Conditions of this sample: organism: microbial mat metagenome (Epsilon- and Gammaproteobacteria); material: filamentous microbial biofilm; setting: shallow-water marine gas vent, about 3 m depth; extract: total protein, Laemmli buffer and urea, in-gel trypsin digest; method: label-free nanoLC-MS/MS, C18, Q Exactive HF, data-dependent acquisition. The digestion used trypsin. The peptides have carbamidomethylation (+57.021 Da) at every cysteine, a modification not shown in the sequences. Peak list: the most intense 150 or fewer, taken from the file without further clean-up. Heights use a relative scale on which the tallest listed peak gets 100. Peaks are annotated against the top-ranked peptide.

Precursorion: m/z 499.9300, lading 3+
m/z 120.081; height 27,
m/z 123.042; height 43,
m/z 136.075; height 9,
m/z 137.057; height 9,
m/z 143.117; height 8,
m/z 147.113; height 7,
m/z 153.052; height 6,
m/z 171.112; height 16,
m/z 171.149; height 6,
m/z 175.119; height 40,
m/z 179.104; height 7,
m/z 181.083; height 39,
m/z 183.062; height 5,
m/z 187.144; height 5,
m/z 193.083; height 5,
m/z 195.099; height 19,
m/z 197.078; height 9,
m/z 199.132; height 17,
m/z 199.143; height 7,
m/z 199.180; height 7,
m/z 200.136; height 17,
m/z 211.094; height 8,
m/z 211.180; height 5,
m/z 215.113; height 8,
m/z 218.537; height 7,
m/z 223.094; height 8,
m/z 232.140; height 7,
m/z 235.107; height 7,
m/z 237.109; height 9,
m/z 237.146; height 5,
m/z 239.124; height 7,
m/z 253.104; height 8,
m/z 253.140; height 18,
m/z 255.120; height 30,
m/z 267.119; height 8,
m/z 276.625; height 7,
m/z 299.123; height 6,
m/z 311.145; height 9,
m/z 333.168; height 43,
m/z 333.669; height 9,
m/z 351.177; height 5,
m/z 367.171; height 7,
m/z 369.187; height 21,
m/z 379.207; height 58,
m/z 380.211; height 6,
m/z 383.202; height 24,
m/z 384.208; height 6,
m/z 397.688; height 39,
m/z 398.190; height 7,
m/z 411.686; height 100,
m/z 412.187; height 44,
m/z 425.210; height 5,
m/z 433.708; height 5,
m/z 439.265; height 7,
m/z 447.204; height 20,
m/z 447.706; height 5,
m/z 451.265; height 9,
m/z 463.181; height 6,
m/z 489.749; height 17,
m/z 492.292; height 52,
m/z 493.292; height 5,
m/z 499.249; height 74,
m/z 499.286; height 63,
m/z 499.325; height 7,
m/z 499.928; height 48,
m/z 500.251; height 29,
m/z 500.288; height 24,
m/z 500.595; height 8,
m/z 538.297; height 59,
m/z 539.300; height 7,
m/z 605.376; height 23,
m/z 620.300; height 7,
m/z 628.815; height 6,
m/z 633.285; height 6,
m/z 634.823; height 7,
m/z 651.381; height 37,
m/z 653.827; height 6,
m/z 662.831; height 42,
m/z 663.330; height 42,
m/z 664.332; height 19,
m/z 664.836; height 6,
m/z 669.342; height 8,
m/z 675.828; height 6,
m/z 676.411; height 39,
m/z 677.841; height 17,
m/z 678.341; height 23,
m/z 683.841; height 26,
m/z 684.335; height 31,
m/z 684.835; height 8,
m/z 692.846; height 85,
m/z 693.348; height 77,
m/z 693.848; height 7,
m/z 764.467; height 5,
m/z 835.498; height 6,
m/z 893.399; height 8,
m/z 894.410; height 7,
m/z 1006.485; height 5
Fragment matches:
175.119 y1 +R
232.140 y2 +G
379.207 y3 +F
492.292 y4 +L
605.376 y5 +L
676.411 y6 +A
628.815 y11^2+
692.846 y13^2+ +GA
171.112 b2 +LG
893.399 b9
1006.485 b10 +L
215.113 y2-NH3
620.300 y11-NH3^2+
683.841 y13-H2O^2+
684.335 y13-NH3^2+
425.210 b5-H2O
143.117 a2
499.928 precursor^3+
120.081 immonium F
380.211 y3 iso1
493.292 y4 iso1
684.835 y13-NH3^2+ iso1
693.348 y13^2+ iso1
693.848 y13^2+ iso2
894.410 b9 iso1
Candidates: {"LGANSVLEALLFGR and a calcium ion in place of two protons (+37.947 Da), position not fixed by the fragments": "90%"}
Observed mass: 1496.768 Da